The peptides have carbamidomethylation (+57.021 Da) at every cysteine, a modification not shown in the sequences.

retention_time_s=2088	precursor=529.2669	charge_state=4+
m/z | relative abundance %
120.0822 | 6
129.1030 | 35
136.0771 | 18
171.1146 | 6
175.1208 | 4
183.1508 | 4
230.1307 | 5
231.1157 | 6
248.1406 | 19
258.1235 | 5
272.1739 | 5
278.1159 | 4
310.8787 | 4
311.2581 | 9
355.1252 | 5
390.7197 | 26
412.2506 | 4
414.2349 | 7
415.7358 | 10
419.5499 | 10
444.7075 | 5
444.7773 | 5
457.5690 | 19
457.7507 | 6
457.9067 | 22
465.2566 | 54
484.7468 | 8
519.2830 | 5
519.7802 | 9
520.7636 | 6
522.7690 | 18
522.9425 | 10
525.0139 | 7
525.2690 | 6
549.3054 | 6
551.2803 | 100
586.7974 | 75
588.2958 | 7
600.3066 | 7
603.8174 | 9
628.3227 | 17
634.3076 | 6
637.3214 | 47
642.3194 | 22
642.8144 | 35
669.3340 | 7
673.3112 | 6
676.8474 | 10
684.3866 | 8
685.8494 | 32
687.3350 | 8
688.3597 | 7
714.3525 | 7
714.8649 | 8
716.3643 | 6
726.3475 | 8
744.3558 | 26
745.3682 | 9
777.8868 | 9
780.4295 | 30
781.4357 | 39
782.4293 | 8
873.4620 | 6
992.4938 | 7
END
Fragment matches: {"y1": 175.12, "y2": 272.17, "y8^2": 465.26, "y9^2": 522.77, "y10^2": 551.28, "y11^2": 586.80, "y12^2": 637.32, "y13^2": 685.85, "y13^3": 457.57, "y14^2": 714.35, "b4": 414.23, "b6": 600.31, "b7": 687.34, "b8": 744.36, "y7-NH3": 781.44, "y12-H2O^2": 628.32, "y13-H2O^2": 676.85, "y16-NH3^2": 777.89, "b5-H2O": 525.27, "b7-H2O": 669.33, "b8-H2O": 726.35, "a8": 716.36, "parent-NH3^4": 525.01, "internal VA": 171.11, "y13^3 iso1": 457.91}
Sequence: KVADEGSGPTAGDMAGLERPR 99%
Modified residues: none
Molecular formula: C86H144N28O32S
Matched intensity: 58%
Cleavages seen: 11 of 20
Residues whose order the peaks leave open: K1-D4, E5-G6, M14-R19

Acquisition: This one is from Homo sapiens. The digest was prepared with trypsin. Precursors were fragmented using HCD.